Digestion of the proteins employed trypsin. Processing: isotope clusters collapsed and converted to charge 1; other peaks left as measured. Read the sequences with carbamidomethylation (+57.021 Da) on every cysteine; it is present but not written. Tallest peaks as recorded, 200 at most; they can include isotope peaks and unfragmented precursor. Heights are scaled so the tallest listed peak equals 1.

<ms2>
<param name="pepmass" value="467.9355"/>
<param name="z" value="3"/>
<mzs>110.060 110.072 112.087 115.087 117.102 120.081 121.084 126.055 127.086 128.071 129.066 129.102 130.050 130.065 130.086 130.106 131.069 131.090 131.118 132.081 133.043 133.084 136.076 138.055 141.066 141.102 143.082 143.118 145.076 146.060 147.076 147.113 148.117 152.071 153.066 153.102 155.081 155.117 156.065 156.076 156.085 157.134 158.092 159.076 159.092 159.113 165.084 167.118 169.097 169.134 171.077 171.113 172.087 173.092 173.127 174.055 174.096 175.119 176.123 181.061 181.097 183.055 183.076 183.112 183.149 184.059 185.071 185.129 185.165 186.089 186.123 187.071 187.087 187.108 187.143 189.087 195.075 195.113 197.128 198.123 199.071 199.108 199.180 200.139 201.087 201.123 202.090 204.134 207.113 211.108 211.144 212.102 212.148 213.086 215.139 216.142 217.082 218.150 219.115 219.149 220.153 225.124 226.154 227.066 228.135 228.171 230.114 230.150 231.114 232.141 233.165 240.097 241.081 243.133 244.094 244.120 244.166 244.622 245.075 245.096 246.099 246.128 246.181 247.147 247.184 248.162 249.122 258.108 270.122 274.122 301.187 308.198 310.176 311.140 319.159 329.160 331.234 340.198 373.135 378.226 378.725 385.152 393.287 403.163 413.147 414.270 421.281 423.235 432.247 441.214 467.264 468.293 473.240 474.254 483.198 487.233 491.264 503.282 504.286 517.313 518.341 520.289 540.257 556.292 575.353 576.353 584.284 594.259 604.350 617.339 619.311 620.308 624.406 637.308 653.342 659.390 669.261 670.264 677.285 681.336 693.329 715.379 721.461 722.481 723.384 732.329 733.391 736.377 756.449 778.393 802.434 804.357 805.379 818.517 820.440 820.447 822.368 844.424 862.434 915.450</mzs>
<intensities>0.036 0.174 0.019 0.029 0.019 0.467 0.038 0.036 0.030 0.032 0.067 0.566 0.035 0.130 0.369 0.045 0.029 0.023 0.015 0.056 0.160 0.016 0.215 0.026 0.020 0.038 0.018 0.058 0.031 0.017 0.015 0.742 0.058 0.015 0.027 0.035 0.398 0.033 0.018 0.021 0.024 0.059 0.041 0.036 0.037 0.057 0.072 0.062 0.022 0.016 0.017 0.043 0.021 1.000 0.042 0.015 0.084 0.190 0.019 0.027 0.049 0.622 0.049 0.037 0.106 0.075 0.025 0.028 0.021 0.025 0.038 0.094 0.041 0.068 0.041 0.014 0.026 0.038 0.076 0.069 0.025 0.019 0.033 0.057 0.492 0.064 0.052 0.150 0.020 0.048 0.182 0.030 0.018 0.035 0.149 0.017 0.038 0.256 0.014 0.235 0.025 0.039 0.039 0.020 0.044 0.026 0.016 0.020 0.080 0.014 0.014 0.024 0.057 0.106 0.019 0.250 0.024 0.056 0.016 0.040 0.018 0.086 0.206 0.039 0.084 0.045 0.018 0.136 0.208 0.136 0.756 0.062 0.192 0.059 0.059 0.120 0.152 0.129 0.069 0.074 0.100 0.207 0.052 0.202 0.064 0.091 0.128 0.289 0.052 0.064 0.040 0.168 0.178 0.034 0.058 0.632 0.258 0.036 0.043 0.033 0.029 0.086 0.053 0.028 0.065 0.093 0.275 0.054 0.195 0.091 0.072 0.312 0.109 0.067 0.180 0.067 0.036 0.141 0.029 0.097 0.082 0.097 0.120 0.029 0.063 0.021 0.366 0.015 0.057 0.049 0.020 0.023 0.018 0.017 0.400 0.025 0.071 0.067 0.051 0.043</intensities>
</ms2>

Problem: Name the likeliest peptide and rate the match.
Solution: KGPGM(+15.99)PPPPIIPGK, probability 99%

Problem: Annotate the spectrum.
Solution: y3 at 301.19, y1 at 147.11, b5 at 487.23, y1-18 at 129.10, y1-17 at 130.09, b5-64 at 423.24, b6 at 584.28, b5(2+) at 244.12, a7 at 653.34, y2 at 204.13, b4 at 340.20, int. PPII at 421.28, y7 at 721.46, y6 at 624.41, b7 at 681.34, b7-64 at 617.34, y4 at 414.27, b6-64 at 520.29, y2-17 at 187.11, int. PPIIPG at 575.35, int. PPI at 308.20, y1 isotope at 148.12, b5(2+) isotope at 244.62, b8 at 778.39, b2 at 186.12, int. GPG at 212.10, a6 at 556.29, y1-17 isotope at 131.09, b2-17 at 169.10, y8 at 818.52

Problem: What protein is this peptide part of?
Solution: SFRICE_011764 (SFRICE_011764, A0A2H1VI69, Spodoptera frugiperda), residues 227 to 240 (shared; other genes: 1).

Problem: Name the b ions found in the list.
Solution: b2, b4, b5, b6, b7 and b8.